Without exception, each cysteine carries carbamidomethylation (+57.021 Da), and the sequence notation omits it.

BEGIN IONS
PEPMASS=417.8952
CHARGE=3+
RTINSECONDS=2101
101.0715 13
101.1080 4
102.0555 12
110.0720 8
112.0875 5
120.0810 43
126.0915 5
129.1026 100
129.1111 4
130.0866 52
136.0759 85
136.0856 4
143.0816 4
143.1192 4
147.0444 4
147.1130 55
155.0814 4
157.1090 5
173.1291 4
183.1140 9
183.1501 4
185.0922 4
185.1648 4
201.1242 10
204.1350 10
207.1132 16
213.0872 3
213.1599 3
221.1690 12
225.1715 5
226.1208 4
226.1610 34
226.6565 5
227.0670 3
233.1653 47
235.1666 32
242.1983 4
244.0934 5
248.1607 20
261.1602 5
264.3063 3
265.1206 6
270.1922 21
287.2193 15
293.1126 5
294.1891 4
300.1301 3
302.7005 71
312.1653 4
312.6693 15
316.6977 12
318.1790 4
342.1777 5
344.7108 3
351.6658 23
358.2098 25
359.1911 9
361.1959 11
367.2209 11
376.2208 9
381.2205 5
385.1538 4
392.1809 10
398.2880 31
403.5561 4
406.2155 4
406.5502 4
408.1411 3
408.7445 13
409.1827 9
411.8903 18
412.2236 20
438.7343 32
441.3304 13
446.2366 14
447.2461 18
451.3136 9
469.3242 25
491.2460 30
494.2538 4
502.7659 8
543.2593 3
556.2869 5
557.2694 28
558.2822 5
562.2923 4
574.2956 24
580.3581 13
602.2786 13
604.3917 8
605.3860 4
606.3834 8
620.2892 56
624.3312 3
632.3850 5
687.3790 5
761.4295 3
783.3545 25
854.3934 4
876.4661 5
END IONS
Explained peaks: 147.1130 = y1 +K | 248.1607 = y2 +T | 376.2208 = y3 +Q | 491.2460 = y4 +D | 620.2892 = y5 +E | 783.3545 = y6 +Y | 392.1809 = y6++ | 854.3934 = y7 +A | 270.1922 = b2 +RL | 398.2880 = b3 +K | 469.3242 = b4 +A | 235.1666 = b4++ | 632.3850 = b5 +Y | 316.6977 = b5++ | 761.4295 = b6 +E | 381.2205 = b6++ | 876.4661 = b7 +D | 438.7343 = b7++ | 502.7659 = b8++ +Q | 129.1026 = y1-H2O | 130.0866 = y1-NH3 | 358.2098 = y3-H2O | 359.1911 = y3-NH3 | 602.2786 = y5-H2O | 451.3136 = b4-H2O | 226.1610 = b4-H2O++ | 226.6565 = b4-NH3++ | 494.2538 = b8-NH3++ | 129.1111 = a1 | 242.1983 = a2 | 441.3304 = a4 | 604.3917 = a5 | 411.8903 = precursor-H2O+++ | 412.2236 = precursor-NH3+++ | 244.0934 = internal-DQ | 265.1206 = internal-YE-CO | 293.1126 = internal-YE | 408.1411 = internal-YED | 101.0715 = Q immonium | 101.1080 = K immonium | 102.0555 = E immonium | 112.0875 = R-NH3 immonium | 136.0759 = Y immonium
Candidate peptides:
* RLKAYEDQTK (0.99)
Molecular formula: C54H90N16O18 | Explained intensity: 60% | Cleavages seen: 8 of 9 | From protein: GTP:AMP phosphotransferase AK3, mitochondrial (AK3, Q9UIJ7) | Organism: Homo sapiens | Measured neutral mass: 1250.664 Da | Order not shown by the fragments: R1-L2

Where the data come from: The sample derives from Homo sapiens. Conditions of this sample: method: Q Exactive, LC-MS/MS. Protease: trypsin. Tandem mass spectra were obtained by HCD.